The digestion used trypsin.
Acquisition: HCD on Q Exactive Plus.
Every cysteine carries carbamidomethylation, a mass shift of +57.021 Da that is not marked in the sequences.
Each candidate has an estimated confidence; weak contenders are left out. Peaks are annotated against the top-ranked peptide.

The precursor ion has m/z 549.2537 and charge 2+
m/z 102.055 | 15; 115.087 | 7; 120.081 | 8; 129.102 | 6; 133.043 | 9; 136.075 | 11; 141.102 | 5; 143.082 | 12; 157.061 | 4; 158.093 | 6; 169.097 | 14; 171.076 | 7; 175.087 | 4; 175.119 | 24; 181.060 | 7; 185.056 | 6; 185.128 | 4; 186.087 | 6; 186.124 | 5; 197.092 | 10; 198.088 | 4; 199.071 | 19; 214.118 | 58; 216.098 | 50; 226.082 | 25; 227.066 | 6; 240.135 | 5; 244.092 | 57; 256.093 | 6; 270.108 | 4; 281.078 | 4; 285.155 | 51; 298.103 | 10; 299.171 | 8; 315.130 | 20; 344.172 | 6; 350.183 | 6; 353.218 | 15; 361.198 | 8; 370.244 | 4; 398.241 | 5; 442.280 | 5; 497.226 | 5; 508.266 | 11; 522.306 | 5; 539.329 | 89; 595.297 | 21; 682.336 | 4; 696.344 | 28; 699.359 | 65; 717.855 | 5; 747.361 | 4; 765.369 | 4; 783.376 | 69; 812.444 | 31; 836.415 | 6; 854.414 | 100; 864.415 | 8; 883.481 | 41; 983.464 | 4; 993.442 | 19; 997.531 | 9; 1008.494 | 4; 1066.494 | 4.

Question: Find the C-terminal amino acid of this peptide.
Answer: R = arginine.

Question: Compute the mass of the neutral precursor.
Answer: 1096.493 Da, which is the difference m/z − 1.00728 multiplied by 2.

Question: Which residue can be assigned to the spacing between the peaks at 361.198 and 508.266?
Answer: The interval measures 147.068 and matches phenylalanine (F), residue mass 147.068.

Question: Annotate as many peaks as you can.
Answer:
854.414	y7
783.376	y6
244.092	b2
216.098	a2
696.344	y5
226.082	b2-H2O
175.119	y1
595.297	y4
315.130	b3
102.055	Imm-E
508.266	y3
298.103	b3-NH3
120.081	Imm-F
361.198	y2
158.093	y1-NH3
227.066	b2-NH3
344.172	y2-NH3
983.464	y8
765.369	y6-H2O

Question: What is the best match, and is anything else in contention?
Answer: NEASTSFWR
Posterior probability: 0.99
Apparently also in the isolation window: VNALCPGPLR (2+), giving b2 214.118, b3 285.155, b4 398.241, y5 539.329, y6 699.359, y7 812.444, y8 883.481